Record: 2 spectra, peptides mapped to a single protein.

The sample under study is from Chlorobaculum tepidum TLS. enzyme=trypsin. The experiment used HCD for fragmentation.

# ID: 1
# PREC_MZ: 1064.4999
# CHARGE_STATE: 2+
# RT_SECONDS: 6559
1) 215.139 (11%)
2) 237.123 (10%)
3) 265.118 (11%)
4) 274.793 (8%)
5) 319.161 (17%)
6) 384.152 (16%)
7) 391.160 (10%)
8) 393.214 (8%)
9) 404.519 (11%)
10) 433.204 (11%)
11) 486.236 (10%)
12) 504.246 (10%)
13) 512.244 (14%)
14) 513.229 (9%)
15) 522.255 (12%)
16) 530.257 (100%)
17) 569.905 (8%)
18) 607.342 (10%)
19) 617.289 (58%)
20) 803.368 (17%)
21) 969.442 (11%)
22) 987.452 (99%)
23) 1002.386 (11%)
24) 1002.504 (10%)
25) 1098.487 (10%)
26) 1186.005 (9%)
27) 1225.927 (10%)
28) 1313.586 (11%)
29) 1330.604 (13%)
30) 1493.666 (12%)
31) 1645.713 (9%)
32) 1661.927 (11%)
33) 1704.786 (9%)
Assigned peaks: 319.161 = y3, 433.204 = y4, 530.257 = y5, 617.289 = y6, 803.368 = y7, 987.452 = y9, 1330.604 = y12, 1493.666 = y13, 215.139 = b2, 522.255 = b5, 512.244 = y5-H2O, 513.229 = y5-NH3, 969.442 = y9-H2O, 1098.487 = y10-NH3, 1313.586 = y12-NH3, 504.246 = b5-H2O, 237.123 = TY-CO internal, 265.118 = TY internal, 384.152 = PNGD internal
Interpretation: LTYSGIYNTQPSWSPNGDK
Estimated confidence: confident, 99%
Not ruled out: none

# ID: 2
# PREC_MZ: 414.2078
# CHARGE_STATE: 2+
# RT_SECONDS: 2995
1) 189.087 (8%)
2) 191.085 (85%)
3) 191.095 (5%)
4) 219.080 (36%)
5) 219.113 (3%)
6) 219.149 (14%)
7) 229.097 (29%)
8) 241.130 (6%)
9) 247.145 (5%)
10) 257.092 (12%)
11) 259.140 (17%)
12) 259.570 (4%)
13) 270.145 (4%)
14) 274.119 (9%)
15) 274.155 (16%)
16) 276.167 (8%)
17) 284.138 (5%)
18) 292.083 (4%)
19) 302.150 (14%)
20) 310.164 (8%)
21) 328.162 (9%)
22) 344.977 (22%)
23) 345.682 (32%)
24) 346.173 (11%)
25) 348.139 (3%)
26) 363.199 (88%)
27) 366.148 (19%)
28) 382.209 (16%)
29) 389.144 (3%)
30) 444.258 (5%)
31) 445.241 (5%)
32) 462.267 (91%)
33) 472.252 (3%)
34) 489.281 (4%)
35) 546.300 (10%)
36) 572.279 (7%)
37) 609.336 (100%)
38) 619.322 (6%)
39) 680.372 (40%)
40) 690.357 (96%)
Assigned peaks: 276.167 = y2, 363.199 = y3, 462.267 = y4, 609.336 = y5, 680.372 = y6, 219.080 = b2, 366.148 = b3, 259.140 = y2-NH3, 346.173 = y3-NH3, 444.258 = y4-H2O, 445.241 = y4-NH3, 302.150 = b3-CH4SO, 348.139 = b3-H2O, 191.085 = a2, 382.209 = prec-CH4SO²⁺, 189.087 = ST internal, 219.113 = AF internal, 219.149 = FV-CO internal, 247.145 = FV internal
Interpretation: M(+15.99)AFVSTR
Estimated confidence: confident, 99%
Not ruled out: none

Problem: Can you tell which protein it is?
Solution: Protein TolB homolog (CT0636, Q8KEQ0).

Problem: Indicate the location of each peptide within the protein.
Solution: MAFVSTR (304-310), LTYSGIYNTQPSWSPNGDK (329-347).

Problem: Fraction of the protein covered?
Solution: Together they cover 26 out of 434 residues (6%).